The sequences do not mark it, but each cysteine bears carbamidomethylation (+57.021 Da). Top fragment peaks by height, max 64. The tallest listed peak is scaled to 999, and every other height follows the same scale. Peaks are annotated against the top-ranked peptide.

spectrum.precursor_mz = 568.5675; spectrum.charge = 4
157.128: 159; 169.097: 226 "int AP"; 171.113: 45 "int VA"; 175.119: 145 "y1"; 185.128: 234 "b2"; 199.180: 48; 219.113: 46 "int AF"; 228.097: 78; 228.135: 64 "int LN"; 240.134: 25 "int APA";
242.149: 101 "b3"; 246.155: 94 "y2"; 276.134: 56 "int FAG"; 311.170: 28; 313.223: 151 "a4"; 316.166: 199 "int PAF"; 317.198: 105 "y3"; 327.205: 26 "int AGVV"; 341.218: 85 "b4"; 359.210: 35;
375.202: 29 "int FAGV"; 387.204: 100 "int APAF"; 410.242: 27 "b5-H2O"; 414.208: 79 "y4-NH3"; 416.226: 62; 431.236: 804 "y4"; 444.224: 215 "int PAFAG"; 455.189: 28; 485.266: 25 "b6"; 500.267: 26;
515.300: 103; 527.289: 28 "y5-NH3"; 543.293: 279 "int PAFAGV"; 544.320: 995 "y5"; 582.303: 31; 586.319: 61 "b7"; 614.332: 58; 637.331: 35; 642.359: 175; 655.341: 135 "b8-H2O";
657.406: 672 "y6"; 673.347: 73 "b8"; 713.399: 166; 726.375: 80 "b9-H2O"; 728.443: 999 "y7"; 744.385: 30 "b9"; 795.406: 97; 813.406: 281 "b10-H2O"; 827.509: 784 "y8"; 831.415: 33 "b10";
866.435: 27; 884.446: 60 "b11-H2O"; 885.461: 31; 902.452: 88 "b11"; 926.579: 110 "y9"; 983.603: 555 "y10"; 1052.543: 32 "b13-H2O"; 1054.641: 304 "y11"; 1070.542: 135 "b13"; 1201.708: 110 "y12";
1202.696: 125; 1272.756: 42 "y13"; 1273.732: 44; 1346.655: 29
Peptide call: LAGVSGTSASAPAFAGVVALLNAAR
Reliability: secure, 99%
Formula: C100H167N29O31
Cleavages seen: 22 of 24
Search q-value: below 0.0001
Protein: tripeptidyl-peptidase II (SMACR_08129, A0A8S8ZGP7)
Position in protein: 485-509
Species: Sordaria macrospora
Order not shown by the fragments: L1-A2, S5-G6

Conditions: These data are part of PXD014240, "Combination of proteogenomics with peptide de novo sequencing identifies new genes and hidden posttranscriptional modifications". Species sampled: Sordaria macrospora. Sample conditions: strain: R19027 (wild type); genotype: wild type; genome: PRJNA391581; material: mycelium; time: 7 days; medium: BMM liquid medium; method: trypsin digestion, pH 8. Protease used: trypsin.